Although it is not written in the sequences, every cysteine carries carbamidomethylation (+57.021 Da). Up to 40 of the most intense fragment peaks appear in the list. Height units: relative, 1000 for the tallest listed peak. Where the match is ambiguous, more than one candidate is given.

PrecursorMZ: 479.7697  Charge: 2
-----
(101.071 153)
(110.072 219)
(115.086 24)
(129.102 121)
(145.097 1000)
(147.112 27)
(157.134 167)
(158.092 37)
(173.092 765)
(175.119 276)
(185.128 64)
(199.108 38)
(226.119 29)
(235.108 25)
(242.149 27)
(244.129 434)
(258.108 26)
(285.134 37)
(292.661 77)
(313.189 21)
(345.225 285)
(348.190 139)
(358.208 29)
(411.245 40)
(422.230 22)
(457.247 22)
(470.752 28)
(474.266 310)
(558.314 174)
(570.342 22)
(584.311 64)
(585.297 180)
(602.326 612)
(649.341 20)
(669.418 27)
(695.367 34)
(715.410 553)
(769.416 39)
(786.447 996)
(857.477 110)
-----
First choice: TAALQEGLR [0.99]
Modifications: none | Molecular formula: C40H71N13O14 | Theoretical neutral mass: 957.5243 Da | Mass error: +0.5 ppm | Backbone bonds with an ion: 7 of 8 | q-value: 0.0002 | Source protein: Formimidoyltransferase-cyclodeaminase (FTCD, O95954) | Measured neutral mass: 957.525 Da | Residues the ladder does not order: G7-L8
Interpreted peaks:
y1: 175.119
y3: 345.225
y4: 474.266
y5: 602.326
y6: 715.410
y6^2: 358.208
y7: 786.447
y8: 857.477
b2: 173.092
b3: 244.129
y1-NH3: 158.092
y5-H2O: 584.311
y5-NH3: 585.297
y5-H2O^2: 292.661
y7-NH3: 769.416
b3-H2O: 226.119
a2: 145.097
AL-CO internal: 157.134
AL internal: 185.128
LQ internal: 242.149
QE internal: 258.108
ALQ internal: 313.189
imm(Q): 101.071

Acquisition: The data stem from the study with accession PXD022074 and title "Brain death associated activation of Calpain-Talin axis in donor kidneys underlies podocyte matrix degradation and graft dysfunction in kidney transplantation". Organism of origin: Homo sapiens. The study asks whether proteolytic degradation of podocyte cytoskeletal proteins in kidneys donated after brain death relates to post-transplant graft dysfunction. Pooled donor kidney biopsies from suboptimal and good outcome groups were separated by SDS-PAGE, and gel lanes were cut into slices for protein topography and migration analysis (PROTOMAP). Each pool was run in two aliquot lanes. Recorded for this sample: run type: fraction series; material: kidney cortex biopsy, pooled; fraction: gel slice 12. Proteolysis was carried out with trypsin. Acquisition was done on Q Exactive HF.